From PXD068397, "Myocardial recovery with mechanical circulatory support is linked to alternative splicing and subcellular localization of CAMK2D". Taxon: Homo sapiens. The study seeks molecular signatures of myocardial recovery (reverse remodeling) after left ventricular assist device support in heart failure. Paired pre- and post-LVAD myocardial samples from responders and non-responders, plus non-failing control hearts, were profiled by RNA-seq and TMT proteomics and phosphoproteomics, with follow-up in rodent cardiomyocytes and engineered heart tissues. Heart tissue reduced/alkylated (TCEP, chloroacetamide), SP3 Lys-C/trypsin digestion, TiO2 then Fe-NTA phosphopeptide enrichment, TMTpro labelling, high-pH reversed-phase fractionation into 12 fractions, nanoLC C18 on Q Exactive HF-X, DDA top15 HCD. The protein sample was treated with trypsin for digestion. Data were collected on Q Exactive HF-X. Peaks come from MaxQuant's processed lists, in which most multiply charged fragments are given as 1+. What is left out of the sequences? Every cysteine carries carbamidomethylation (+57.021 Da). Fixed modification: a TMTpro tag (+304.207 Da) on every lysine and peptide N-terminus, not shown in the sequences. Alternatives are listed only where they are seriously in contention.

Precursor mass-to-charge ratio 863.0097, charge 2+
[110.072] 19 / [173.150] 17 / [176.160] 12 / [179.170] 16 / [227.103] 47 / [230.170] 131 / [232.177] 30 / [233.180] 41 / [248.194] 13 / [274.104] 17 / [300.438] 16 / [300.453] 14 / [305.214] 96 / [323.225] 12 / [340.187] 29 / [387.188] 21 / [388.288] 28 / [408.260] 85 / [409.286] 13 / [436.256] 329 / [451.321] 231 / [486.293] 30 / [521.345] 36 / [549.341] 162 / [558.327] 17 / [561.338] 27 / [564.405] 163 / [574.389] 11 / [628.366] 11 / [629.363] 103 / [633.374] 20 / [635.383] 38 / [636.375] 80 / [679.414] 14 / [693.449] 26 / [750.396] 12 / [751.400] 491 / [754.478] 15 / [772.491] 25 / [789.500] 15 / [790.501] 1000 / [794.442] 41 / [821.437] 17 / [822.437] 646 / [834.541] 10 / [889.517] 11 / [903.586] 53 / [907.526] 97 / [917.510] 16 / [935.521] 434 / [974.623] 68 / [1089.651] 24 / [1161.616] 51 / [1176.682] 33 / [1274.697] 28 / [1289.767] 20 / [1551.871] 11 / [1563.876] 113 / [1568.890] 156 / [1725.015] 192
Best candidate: MISDAIPELK
Posterior probability: 99%
Chemical formula: C65[13C]14H135N13[15N]4O22S
Calculated monoisotopic mass: 1724.0039 Da
Intensity explained: 82%
Cleavages seen: 9 of 9
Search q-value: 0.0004
From protein: Malate dehydrogenase, mitochondrial (MDH2, P40926)
Protein positions: 315-324
Residues the ladder does not order: none
Assigned peaks:
[110.072] 19 = ? / [173.150] 17 = ? / [176.160] 12 = ? / [179.170] 16 = ? / [227.103] 47 = int PE / [230.170] 131 = ? / [232.177] 30 = ? / [233.180] 41 = ? / [248.194] 13 = ? / [274.104] 17 = int SDA / [300.438] 16 = ? / [300.453] 14 = ? / [305.214] 96 = cleaved tag / [323.225] 12 = ? / [340.187] 29 = int IPE / [387.188] 21 = int ISDA / [388.288] 28 = ? / [408.260] 85 = a1 / [409.286] 13 = ? / [436.256] 329 = b1 / [451.321] 231 = y1 / [486.293] 30 = ? / [521.345] 36 = a2 / [549.341] 162 = b2 / [558.327] 17 = ? / [561.338] 27 = ? / [564.405] 163 = y2 / [574.389] 11 = ? / [628.366] 11 = ? / [629.363] 103 = ? / [633.374] 20 = ? / [635.383] 38 = ? / [636.375] 80 = b3 / [679.414] 14 = ? / [693.449] 26 = y3 / [750.396] 12 = ? / [751.400] 491 = b4 / [754.478] 15 = ? / [772.491] 25 = y4-H2O / [789.500] 15 = ? / [790.501] 1000 = y4 / [794.442] 41 = a5 / [821.437] 17 = ? / [822.437] 646 = b5 / [834.541] 10 = ? / [889.517] 11 = ? / [903.586] 53 = y5 / [907.526] 97 = a6 / [917.510] 16 = b6-H2O / [935.521] 434 = b6 / [974.623] 68 = y6 / [1089.651] 24 = y7 / [1161.616] 51 = b8 / [1176.682] 33 = y8 / [1274.697] 28 = b9 / [1289.767] 20 = y9 / [1551.871] 11 = ? / [1563.876] 113 = ? / [1568.890] 156 = ? / [1725.015] 192 = prec